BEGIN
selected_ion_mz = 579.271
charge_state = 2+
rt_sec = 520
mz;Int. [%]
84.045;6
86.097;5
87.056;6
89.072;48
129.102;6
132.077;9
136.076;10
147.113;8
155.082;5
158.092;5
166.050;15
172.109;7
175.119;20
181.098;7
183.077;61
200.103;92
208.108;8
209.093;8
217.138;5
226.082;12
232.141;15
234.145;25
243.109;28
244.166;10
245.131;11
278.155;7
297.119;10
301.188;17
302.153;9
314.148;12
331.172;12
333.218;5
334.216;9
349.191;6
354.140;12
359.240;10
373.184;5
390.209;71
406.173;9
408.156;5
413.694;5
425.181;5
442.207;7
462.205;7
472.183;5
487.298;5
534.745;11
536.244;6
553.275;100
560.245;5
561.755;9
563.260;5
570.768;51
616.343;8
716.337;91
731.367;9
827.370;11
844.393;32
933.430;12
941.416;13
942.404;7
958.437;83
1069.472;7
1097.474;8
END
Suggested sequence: AQNQYYGTGR
Match confidence: firm
Modified residues: none | Formula: C49H72N16O17 | Matched intensity: 64% | Cleavages seen: 7 of 9 | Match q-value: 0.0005 | Order not fixed by the main ion series: A1-Q2, G7-T8
Fragment matches:
mz,ion
84.045,Q-NH3 immonium
87.056,N immonium
136.076,Y immonium
158.092,y1-NH3
172.109,a2
175.119,y1
183.077,b2-NH3
200.103,b2
232.141,y2
243.109,internal QN
297.119,b3-NH3
314.148,b3
373.184,y4-NH3
390.209,y4
406.173,internal NQY
413.694,y7-H2O^2+
425.181,b4-NH3
442.207,b4
534.745,y9-H2O^2+
536.244,y5-NH3
553.275,y5
716.337,y6
827.370,y7-NH3
844.393,y7
941.416,y8-NH3
958.437,y8
1069.472,y9-NH3

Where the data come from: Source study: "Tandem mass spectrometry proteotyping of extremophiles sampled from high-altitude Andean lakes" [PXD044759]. The sample: organism: unclassified Chromatiaceae bacterium; strain: isolate SS13; material: cells. Digestion was done with trypsin. Mass spectrometer: Q Exactive HF.